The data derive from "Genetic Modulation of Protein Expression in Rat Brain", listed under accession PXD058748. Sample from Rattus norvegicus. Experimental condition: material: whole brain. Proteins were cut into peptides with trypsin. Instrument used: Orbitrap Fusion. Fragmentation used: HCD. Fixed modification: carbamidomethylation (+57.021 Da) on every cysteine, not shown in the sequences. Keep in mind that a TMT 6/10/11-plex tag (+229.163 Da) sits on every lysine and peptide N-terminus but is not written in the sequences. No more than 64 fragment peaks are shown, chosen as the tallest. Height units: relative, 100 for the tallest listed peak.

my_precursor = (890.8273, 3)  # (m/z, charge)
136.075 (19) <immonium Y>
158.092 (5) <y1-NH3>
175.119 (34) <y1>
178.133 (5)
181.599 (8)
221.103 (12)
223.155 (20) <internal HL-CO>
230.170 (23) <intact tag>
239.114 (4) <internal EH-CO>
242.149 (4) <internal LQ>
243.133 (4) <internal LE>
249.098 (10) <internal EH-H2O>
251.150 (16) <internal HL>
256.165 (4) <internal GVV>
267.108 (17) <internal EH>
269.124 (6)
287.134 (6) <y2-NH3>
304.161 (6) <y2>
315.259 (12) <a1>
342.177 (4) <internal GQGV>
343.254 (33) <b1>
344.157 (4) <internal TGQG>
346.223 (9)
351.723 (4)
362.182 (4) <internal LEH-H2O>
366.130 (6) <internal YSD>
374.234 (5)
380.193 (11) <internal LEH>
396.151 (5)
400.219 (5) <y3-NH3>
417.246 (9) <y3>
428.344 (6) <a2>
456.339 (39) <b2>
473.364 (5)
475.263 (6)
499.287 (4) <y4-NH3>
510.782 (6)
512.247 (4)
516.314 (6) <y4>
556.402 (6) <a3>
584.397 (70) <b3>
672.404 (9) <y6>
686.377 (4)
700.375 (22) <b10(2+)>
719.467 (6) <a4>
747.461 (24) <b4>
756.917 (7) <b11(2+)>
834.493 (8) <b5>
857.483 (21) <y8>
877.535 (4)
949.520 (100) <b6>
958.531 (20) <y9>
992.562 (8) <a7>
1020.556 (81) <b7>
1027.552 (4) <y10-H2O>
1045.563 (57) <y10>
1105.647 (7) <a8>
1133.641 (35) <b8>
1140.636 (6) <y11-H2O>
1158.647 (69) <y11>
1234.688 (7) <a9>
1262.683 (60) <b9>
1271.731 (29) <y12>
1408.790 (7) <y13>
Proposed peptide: LLQYSDALEHLLSTGQGVVLER
Confidence: 0.99
Close rivals: none close
Chemical formula: C116[13C]4H197N30[15N]O37; Calculated mass: 2669.4591 Da; Precursor mass error: +0.4 ppm; Share of listed intensity explained: 92%; Cleavages seen: 19 of 21; Precursor neutral mass: 2669.460 Da